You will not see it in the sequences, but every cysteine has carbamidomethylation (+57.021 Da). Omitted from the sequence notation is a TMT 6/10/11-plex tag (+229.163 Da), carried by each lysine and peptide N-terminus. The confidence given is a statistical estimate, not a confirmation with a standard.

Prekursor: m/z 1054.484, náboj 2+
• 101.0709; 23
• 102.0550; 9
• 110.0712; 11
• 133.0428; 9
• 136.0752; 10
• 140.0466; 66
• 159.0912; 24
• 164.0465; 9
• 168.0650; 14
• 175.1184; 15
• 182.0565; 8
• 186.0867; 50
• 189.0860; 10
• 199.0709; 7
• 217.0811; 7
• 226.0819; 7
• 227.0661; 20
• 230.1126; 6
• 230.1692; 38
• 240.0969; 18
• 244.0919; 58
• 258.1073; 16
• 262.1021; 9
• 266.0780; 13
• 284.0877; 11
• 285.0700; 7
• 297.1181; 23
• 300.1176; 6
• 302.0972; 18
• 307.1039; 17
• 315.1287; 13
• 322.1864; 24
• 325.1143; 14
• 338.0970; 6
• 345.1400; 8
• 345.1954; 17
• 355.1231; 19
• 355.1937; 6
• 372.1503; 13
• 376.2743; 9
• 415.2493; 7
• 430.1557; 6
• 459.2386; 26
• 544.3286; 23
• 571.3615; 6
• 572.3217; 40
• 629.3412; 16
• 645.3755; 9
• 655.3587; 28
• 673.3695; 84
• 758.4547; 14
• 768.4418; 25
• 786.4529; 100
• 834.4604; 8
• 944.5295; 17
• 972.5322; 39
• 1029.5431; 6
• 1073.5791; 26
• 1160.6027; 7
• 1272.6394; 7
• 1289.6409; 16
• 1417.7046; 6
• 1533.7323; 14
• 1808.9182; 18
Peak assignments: 262.1021 y2, 345.1954 b1, 459.2386 b2, 572.3217 b3, 673.3695 b4, 786.4529 b5, 972.5322 b6, 1073.5791 b7, 1160.6027 b8, 1289.6409 b9, 1417.7046 b10, 244.0919 y2-H2O, 302.0972 y3-NH3, 430.1557 y4-H2O, 655.3587 b4-H2O, 768.4418 b5-H2O, 544.3286 a3, 645.3755 a4, 758.4547 a5, 186.0867 int. GQ, 189.0860 int. TS, 199.0709 int. SE-H2O, 217.0811 int. SE, 230.1126 int. EQ-CO, 240.0969 int. EQ-H2O, 258.1073 int. EQ, 297.1181 int. QEG-H2O, 315.1287 int. QEG, 345.1400 int. SEQ, 372.1503 int. QDQ, 101.0709 imm. Q, 102.0550 imm. E, 159.0912 imm. W, 230.1692 intact tag
Putative peptide: DNLTLWTSEQDQEGQD - very strong, 99%
Molecular formula: C85[13C]4H135N22[15N]O36; Explained intensity: 67%; Cleavages seen: 11 of 15; Protein match: 14-3-3 domain-containing protein (NEMVEDRAFT_v1g165473, A7S252); Location: 231-246; Measured neutral mass: 2106.953 Da; Cleavage: one end was not made by the enzyme

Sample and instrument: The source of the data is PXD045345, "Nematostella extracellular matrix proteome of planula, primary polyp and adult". Sample source (organism): Nematostella vectensis. Enzymatic digestion was performed using trypsin. The measurements were made on Q Exactive.